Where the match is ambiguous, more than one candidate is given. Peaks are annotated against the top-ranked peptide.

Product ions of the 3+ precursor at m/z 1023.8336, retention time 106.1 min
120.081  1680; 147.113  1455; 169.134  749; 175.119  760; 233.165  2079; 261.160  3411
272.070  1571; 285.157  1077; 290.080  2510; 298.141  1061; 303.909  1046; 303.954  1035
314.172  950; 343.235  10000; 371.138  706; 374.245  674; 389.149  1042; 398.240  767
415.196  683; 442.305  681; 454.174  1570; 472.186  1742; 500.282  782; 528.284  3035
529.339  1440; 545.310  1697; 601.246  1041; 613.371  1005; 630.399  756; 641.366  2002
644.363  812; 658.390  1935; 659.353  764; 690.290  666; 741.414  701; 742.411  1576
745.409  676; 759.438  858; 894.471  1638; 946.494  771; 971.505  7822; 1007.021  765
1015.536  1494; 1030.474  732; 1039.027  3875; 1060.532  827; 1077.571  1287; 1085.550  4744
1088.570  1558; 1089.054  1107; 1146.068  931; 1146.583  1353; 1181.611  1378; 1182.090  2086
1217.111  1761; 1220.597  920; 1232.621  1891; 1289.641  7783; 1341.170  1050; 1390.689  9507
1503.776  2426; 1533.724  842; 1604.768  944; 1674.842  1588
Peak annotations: 175.119 (y1), 1220.597 (y10), 1533.724 (y13), 1604.768 (y14), 1039.027 (y18++), 1088.570 (y19++), 1146.068 (y20++), 1181.611 (y21++), 1217.111 (y22++), 1341.170 (y24++), 1390.689 (y25++), 290.080 (b2), 389.149 (b3), 272.070 (b2-H2O), 371.138 (b3-H2O), 472.186 (b4-H2O), 690.290 (b6-H2O), 120.081 (imm F)
ID: EC[+57.0215]VTFAADVPVYIAGQQAFFNYSTSKR, high, 90%
Protein: Heterogeneous nuclear ribonucleoprotein L-like (Hnrnpll, Q921F4) | Measured neutral mass: 3068.479 Da

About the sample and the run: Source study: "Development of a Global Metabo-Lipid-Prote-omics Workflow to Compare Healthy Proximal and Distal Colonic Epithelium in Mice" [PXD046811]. Sample source (organism): Mus musculus. Digestion: trypsin. The fragmentation method was HCD, and the measurements were made on Q Exactive HF-X.